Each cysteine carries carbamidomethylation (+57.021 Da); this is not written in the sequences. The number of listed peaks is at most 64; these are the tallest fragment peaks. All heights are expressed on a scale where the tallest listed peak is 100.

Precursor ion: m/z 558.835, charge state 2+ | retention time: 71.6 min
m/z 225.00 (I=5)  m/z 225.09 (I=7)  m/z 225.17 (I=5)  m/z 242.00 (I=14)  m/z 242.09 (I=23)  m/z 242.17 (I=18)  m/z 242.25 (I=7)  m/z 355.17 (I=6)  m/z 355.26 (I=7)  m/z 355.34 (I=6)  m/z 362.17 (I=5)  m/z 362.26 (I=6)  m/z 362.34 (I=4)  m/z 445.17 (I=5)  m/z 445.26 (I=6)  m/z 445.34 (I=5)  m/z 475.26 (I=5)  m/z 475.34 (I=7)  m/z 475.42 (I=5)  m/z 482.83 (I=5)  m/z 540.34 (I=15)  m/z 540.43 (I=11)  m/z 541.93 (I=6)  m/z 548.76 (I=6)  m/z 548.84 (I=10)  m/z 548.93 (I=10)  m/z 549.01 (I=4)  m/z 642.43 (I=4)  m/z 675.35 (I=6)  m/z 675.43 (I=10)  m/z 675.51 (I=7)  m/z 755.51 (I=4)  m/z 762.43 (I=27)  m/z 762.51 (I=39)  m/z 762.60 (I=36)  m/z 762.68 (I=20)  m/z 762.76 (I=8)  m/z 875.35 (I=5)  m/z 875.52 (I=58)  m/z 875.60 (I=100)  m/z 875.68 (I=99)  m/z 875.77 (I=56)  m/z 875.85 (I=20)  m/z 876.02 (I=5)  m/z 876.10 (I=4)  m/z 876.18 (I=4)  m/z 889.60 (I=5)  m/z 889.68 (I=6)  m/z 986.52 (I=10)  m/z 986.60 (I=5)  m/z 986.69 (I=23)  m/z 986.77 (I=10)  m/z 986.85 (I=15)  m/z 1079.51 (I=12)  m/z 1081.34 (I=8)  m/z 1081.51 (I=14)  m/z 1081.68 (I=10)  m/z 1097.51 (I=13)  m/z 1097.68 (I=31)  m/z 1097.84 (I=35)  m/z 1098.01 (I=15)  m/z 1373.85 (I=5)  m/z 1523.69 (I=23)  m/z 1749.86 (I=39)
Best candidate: IQISSILTNK, 75%
Neutral mass: 1115.655 Da
Labelled peaks: [(875.60, "y8"), (762.51, "y7"), (242.09, "b2"), (986.69, "y9-NH3"), (675.43, "y6"), (355.26, "b3"), (475.34, "y4"), (225.09, "b2-NH3"), (362.26, "y3"), (642.43, "b6"), (755.51, "b7")]

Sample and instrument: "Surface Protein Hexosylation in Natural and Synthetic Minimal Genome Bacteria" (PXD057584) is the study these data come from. Organisms in this study: Mycoplasmoides genitalium G37 and Mycoplasma mycoides subsp. capri str. GM12. Digestion protease: trypsin. The spectra were recorded on LTQ Orbitrap Velos Pro. Low-resolution MS/MS; allow 0.5 m/z on fragment masses.